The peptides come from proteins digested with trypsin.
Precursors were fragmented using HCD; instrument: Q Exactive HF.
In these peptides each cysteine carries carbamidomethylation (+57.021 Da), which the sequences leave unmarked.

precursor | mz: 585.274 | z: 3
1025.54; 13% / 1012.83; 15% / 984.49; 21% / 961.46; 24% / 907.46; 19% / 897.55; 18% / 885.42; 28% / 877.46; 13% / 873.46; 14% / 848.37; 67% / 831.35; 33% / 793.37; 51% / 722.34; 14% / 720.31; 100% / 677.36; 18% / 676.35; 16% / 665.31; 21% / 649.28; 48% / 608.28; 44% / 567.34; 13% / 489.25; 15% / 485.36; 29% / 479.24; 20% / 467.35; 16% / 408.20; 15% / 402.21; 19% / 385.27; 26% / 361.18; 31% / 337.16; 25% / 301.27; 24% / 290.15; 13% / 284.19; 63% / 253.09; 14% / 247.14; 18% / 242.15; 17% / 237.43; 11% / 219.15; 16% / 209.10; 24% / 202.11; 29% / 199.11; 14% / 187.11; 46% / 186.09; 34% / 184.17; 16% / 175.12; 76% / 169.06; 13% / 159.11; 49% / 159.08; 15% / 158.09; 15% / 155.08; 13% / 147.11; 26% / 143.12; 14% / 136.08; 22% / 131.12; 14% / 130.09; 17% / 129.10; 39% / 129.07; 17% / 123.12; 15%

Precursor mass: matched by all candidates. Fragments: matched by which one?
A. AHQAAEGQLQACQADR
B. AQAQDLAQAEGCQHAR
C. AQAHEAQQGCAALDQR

Choose A, AHQAAEGQLQACQADR.

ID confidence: 0.99
Peak annotations: 158.09 y1-NH3; 175.12 y1; 186.09 internal GQ; 209.10 b2; 242.15 internal QL; 290.15 y2; 337.16 b3; 361.18 y3; 408.20 b4; 479.24 b5; 489.25 y4; 608.28 b6; 649.28 y5; 720.31 y6; 793.37 b8; 848.37 y7; 961.46 y8